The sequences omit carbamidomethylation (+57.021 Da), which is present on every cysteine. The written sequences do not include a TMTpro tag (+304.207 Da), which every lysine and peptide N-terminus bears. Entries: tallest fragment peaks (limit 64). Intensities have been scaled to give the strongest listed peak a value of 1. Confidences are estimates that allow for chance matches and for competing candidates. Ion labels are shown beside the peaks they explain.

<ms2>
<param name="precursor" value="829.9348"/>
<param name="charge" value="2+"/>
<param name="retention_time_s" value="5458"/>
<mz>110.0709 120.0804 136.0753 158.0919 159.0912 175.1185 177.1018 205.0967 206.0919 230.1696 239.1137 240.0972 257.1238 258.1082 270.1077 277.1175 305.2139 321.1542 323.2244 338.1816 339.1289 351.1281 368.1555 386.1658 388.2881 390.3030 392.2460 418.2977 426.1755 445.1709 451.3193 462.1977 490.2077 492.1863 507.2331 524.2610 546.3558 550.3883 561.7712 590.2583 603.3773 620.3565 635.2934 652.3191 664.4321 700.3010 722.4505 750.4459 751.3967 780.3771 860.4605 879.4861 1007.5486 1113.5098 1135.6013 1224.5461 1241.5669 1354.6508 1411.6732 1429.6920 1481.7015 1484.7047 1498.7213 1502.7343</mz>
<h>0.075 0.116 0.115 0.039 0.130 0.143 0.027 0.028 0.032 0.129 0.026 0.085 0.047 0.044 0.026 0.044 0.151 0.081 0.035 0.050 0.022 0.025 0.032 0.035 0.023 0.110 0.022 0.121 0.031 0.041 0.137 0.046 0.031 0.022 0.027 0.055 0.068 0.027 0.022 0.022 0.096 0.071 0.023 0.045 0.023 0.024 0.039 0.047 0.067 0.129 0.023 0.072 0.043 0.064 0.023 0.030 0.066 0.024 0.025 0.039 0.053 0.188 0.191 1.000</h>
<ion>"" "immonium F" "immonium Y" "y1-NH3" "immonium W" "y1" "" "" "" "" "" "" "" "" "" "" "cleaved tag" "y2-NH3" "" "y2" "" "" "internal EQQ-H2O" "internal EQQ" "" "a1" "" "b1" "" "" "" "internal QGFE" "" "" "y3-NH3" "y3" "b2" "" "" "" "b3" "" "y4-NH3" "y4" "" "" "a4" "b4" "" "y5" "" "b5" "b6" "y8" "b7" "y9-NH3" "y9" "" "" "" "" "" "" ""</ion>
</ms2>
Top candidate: LQGFEQQWYR
Confidence: secure, 99%
PTMs: only the fixed ones
Formula: C71[13C]7H112N18[15N]2O20
Calculated monoisotopic mass: 1657.8537 Da
Protein: Beta-glucuronidase (Gusb, P12265)
Organism: Mus musculus
Observed mass: 1657.855 Da
Order not fixed by the main ion series: none

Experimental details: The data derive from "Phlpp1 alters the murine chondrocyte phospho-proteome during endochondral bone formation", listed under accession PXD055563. The sample originates from Mus musculus. Sample conditions: material: chondrocytes; extract: total protein (unenriched); fraction: 10. The digestion used trypsin. Instrument for these spectra: Orbitrap Fusion Lumos.